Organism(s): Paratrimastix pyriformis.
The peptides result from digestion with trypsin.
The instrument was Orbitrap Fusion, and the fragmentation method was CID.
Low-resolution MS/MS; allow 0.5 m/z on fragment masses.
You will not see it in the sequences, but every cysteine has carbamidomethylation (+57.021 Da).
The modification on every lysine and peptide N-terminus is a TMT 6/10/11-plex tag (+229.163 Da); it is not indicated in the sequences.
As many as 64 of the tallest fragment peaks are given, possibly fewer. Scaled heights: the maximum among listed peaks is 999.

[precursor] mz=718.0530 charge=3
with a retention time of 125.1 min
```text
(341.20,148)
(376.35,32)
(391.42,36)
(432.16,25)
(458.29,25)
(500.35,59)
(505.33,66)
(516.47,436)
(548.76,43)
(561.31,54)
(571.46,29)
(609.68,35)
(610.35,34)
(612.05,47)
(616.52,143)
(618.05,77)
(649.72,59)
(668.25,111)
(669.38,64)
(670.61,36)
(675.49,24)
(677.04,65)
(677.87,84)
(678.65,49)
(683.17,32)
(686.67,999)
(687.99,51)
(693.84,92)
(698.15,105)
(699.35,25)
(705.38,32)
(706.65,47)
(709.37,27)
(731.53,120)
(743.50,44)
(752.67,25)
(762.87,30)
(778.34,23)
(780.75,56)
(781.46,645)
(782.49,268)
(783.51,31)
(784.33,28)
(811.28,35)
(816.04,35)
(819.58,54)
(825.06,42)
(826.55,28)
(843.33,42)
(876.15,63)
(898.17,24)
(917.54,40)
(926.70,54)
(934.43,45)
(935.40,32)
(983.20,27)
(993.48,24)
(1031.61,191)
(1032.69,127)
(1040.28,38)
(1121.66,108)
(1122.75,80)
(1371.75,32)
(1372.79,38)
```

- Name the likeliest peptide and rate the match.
  QAAPALPDQPPYLEWAR (confidence 99%)

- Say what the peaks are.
  500.35: b3
516.47: y8^2+
668.25: b5
686.67: y11^2+
778.34: y13^2+
781.46: b6
782.49: b6 isotope
898.17: y16^2+
934.43: y7
935.40: y7 isotope
1031.61: y8
1032.69: y8 isotope
1121.66: b9
1122.75: b9 isotope
1371.75: y11

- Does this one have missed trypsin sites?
  Missed cleavages: none.

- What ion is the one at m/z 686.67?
  mz=686.67; ion=y11^2+; description=the last 11 residues (PDQPPYLEWAR), charge 2+